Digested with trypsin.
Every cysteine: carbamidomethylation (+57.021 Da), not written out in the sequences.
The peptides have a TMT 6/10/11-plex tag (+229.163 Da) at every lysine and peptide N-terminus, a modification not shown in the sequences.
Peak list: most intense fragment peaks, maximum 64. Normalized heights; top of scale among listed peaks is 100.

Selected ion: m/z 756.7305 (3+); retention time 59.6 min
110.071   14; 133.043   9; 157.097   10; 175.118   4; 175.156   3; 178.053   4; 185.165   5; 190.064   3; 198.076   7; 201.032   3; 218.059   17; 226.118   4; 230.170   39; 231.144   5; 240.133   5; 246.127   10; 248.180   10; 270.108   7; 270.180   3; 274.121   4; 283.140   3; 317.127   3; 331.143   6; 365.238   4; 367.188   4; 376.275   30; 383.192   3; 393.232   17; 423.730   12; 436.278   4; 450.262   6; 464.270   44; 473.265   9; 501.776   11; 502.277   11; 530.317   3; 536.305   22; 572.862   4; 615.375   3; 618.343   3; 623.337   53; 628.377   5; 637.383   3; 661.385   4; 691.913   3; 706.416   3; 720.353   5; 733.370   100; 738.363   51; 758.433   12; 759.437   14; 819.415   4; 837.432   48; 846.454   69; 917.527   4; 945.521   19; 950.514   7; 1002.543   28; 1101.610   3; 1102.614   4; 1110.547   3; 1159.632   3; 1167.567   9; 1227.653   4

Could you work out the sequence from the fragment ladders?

The 3+ precursor at m/z 756.7305 corresponds to a neutral mass of 2267.170 Da.

The y ladder begins at 19.018 (water plus a proton) and is read from the C-terminus:
y1 376.275: +357.257 = K(+229.16)
y2 536.305: +160.030 = C(+57.02)
y3 623.337: +87.032 = S
y4 738.363: +115.026 = D
y5 837.432: +99.069 = V
y6 950.514: +113.082 = L/I
y7 1110.547: +160.033 = C(+57.02)
y8 1167.567: +57.020 = G
Subtracting the last y ion from MH+: 1100.61 = a gap (residues unknown)

Stepping through the b ions from the N-terminus, beginning from a proton (1.007):
b1 393.232: +392.225 = Y with the terminal +229.16
b2 464.270: +71.038 = A
b4 618.343: +154.073 = possibly G + P (order not shown)
b5 733.370: +115.027 = D
b6 846.454: +113.084 = L/I
b7 945.521: +99.067 = V
b8 1002.543: +57.022 = G
b9 1101.610: +99.067 = V

What the steps support is YA{154.073}DLVGVGCLVDSCK; they leave the rest open. L stands for leucine or isoleucine, which have the same mass.

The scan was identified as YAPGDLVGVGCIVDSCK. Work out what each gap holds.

- PG: calculated 154.074, observed 154.073
Whole peptide: calculated 2267.170 Da, measured 2267.170.

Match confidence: 0.99
Fragment annotation: 133.043 (imm. C(cam)), 157.097 (VG internal), 190.064 (GC-CO internal), 218.059 (GC internal), 226.118 (APG internal), 230.170 (tag ion), 246.127 (CI-CO internal), 270.108 (PGD internal), 270.180 (LVG internal), 274.121 (CI internal), 317.127 (VGC internal), 331.143 (GCI internal), 365.238 (a1), 376.275 (y1), 383.192 (PGDL internal), 393.232 (b1), 436.278 (a2), 464.270 (b2), 536.305 (y2), 618.343 (b4), 623.337 (y3), 720.353 (y4-H2O), 733.370 (b5), 738.363 (y4), 819.415 (y5-H2O), 837.432 (y5), 846.454 (b6), 917.527 (a7), 945.521 (b7), 950.514 (y6), 1002.543 (b8), 1101.610 (b9), 1102.614 (b9 isotope), 1110.547 (y7), 1167.567 (y8)